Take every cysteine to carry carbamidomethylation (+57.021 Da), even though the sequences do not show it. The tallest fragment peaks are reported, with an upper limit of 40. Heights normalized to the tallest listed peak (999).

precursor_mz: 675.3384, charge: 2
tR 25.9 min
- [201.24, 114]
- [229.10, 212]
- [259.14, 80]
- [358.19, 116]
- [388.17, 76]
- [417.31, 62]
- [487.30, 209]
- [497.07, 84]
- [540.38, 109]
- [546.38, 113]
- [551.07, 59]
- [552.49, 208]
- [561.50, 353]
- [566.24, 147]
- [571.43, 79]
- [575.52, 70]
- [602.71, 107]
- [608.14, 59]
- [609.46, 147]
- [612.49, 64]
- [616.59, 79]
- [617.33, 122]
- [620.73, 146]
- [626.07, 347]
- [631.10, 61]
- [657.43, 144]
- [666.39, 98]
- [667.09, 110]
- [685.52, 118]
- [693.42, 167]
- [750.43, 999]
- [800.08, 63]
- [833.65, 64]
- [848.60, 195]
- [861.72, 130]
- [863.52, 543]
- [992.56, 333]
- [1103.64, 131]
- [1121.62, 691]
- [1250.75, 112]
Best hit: VEEELGFENKR (confidence 0.99)
Elemental formula: C58H92N16O21
Precursor mass error: -0.0 ppm
Backbone bonds with an ion: 8 of 10
Stretches of unproven order: N9-R11
Peak assignments: 201.24 -> a_2; 229.10 -> b_2; 358.19 -> b_3; 417.31 -> y_3; 487.30 -> b_4; 497.07 -> y_8(2+); 546.38 -> y_4; 552.49 -> y_9-H2O(2+); 561.50 -> y_9(2+); 626.07 -> y_10(2+); 657.43 -> b_6; 666.39 -> p-H2O(2+); 693.42 -> y_5; 750.43 -> y_6; 863.52 -> y_7; 992.56 -> y_8; 1103.64 -> y_9-H2O; 1121.62 -> y_9; 1250.75 -> y_10

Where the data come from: Sample details: run type: fraction series; organism: Candidatus Nanohaloarchaeum antarcticus with Halorubrum lacusprofundi (enrichment co-culture); material: cells (whole cell protein extract); extract: SDS-PAGE gel slice, in-gel trypsin digest; fraction: gel slice 175-315 kDa. The enzyme used for digestion was trypsin. Instrument: Orbitrap Fusion Lumos. Fragment masses are of low resolution, good to about 0.5 m/z.